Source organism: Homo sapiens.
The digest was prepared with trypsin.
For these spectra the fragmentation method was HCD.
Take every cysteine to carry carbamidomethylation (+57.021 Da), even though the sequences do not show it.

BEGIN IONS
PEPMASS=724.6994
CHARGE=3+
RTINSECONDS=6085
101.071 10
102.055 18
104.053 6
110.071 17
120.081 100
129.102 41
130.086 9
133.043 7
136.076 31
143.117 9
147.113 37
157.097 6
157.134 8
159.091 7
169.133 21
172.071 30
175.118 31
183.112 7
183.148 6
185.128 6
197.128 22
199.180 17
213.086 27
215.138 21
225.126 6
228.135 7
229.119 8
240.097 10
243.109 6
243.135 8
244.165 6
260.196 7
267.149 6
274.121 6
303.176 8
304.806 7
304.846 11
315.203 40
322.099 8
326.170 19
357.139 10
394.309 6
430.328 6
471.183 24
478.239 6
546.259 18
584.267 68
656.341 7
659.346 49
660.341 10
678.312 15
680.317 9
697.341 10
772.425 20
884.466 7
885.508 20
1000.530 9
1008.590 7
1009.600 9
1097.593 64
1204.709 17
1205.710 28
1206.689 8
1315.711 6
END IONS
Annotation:
175.12 → y1
303.18 → y2
546.26 → y4
659.35 → y5
772.43 → y6
885.51 → y7
1000.53 → y8
1097.59 → y9
1315.71 → y11
357.14 → b4
471.18 → b5
584.27 → b6
697.34 → b7
680.32 → b7-NH3
213.09 → internal-PD
228.14 → internal-NL
229.12 → internal-DL
274.12 → internal-LC
326.17 → internal-PDL
101.07 → immonium Q
102.06 → immonium E
120.08 → immonium F
133.04 → immonium C(cam)
Candidate sequences:
  [-17.0265]-QSSANLLCFAPDLIINEQR, probability 0.99
Formula: C94H150N26O31S
Monoisotopic mass: 2171.0681 Da
Precursor mass error: +3.8 ppm
Explained intensity: 50%
From protein: Glucocorticoid receptor (NR3C1, P04150)
Residues: 615-633
Organism: Homo sapiens